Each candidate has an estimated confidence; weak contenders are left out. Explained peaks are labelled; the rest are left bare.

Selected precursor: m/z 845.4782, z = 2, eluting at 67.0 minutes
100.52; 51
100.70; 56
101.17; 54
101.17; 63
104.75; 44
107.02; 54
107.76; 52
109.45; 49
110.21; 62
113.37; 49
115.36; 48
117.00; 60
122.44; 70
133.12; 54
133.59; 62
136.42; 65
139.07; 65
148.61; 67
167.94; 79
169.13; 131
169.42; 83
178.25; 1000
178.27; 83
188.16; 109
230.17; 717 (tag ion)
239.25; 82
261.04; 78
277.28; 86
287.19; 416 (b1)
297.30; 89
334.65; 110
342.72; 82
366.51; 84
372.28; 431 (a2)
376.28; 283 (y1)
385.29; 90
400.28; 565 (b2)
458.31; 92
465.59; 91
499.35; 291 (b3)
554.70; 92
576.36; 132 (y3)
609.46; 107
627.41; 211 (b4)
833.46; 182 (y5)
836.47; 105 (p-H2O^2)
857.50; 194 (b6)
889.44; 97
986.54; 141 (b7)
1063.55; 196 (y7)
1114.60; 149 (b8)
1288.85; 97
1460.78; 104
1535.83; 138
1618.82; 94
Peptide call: [TMT6plex]-GIVQTEEQAEK[TMT6plex] (99%)
Modifications: a TMT 6/10/11-plex tag on the N-terminus and a TMT 6/10/11-plex tag on K11
Monoisotopic mass: 1688.9351 Da
Matched intensity: 49%
Bond coverage: 8 of 10
Protein's organism: Desulfitobacterium hafniense
Residues the ladder does not order: T5-E6, A9-E10

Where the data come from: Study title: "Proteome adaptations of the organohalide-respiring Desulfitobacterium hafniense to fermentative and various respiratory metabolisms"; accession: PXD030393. The sample was obtained from Desulfitobacterium hafniense DCB-2. The sample: strain: DCB-2; material: cells; extract: OFF-Gel peptide fraction; fraction: 01. Proteins were subjected to digestion with trypsin. Precursors were fragmented using HCD; instrument: Orbitrap Fusion Lumos.